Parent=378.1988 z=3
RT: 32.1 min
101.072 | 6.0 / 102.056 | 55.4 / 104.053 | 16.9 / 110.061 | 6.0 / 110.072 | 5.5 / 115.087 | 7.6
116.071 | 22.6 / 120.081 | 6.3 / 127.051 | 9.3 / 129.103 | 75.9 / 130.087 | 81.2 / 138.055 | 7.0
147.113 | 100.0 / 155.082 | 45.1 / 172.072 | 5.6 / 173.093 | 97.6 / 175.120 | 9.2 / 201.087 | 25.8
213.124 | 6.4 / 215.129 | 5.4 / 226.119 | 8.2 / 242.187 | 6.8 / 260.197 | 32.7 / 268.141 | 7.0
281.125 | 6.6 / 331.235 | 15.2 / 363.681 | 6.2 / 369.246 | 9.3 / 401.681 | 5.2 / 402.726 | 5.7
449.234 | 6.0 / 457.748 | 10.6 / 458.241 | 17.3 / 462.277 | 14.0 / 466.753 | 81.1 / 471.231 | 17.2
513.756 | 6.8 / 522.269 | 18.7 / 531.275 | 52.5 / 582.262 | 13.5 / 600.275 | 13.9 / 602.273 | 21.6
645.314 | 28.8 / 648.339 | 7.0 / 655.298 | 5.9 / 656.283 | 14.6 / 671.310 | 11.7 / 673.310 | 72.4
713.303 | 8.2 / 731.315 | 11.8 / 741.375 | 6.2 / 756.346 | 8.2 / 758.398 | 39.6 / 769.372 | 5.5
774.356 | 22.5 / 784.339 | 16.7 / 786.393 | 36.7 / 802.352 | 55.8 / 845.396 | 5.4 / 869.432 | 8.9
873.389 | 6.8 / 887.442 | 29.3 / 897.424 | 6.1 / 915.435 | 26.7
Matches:
1. AEQRGEMALK, probability 0.99
Formula: C46H81N15O16S
Bonds covered: 8 of 9
Order not shown by the fragments: G5-E6
Explained peaks: y1 147.113, a2 173.093, y1-17 130.087, y8^2 466.753, y1-18 129.103, b7 802.352, imm E 102.056, y9^2 531.275, y2 260.197, b2 201.087, a7 774.356, y9-18^2 522.269, y8-17^2 458.241, internal EQRG 471.231, imm M 104.053, b7-18 784.339, y3 331.235, y4 462.277, b6 671.310, y8-18^2 457.748, y6 648.339, b8 873.389, y2-18 242.187, imm Q 101.072, y7^2 402.726, a8 845.396, b7^2 401.681

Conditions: The sample was sourced from Homo sapiens. Sample conditions: material: stimulated saliva; extract: LysC and trypsin digest; method: nano-LC C18 reversed phase, Q Exactive HF, top12 DDA HCD. Note that fragmentation was by HCD.